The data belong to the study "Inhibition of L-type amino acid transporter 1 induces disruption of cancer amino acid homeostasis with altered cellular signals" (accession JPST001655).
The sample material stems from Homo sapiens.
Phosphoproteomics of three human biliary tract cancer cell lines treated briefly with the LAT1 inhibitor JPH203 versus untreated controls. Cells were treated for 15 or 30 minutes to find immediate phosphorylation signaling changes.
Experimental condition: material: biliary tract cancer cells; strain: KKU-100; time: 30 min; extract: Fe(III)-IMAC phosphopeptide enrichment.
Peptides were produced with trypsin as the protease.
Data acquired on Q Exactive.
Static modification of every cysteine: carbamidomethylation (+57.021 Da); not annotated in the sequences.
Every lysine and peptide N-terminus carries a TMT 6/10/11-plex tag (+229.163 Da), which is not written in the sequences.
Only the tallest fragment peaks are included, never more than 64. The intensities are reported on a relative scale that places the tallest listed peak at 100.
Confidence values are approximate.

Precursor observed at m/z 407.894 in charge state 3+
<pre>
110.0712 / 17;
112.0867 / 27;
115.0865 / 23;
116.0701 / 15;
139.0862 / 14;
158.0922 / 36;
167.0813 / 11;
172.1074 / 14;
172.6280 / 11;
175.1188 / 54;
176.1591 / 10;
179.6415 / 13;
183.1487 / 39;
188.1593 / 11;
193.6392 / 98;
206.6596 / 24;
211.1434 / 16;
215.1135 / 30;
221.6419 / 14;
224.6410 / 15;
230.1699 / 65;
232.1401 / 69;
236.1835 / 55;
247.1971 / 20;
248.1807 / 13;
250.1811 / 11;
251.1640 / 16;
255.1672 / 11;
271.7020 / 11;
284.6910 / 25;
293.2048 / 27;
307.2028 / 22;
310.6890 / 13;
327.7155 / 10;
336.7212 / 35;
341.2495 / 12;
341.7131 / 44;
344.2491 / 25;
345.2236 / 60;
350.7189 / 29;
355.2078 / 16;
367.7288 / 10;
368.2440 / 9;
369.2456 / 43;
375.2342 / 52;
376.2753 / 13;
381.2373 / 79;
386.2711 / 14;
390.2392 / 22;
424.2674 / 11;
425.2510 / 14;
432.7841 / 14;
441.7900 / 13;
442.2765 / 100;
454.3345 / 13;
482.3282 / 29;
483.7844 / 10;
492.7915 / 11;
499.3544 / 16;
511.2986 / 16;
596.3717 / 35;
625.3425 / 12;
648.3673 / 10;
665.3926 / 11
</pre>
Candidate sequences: {"RLNS[+79.9663]PIGR": "firm, 99%"}
Modified residues: phosphorylation on S4
Formula: C46[13C]4H90N16[15N]O16P
Calculated monoisotopic mass: 1220.6594 Da
Intensity explained: 55%
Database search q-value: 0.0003
Protein: DNA-directed RNA polymerase II subunit RPB2 (POLR2B, P30876)
Organism: Homo sapiens
Precursor neutral mass: 1220.660 Da
Residues the ladder does not order: none
Fragment ions: 175.12 = y1 | 232.14 = y2 | 345.22 = y3 | 442.28 = y4 | 221.64 = y4²⁺ | 386.27 = b1 | 193.64 = b1²⁺ | 499.35 = b2 | 250.18 = b2²⁺ | 307.20 = b3²⁺ | 158.09 = y1-NH3 | 215.11 = y2-NH3 | 424.27 = y4-H2O | 425.25 = y4-NH3 | 511.30 = y5-H3PO4 | 625.34 = y6-H3PO4 | 482.33 = b2-NH3 | 596.37 = b3-NH3 | 341.71 = b4-H3PO4²⁺ | 390.24 = b5-H3PO4²⁺ | 375.23 = precursor-H3PO4³⁺ | 183.15 = int. PI-CO | 211.14 = int. PI | 112.09 = immonium R-NH3 | 230.17 = cleaved tag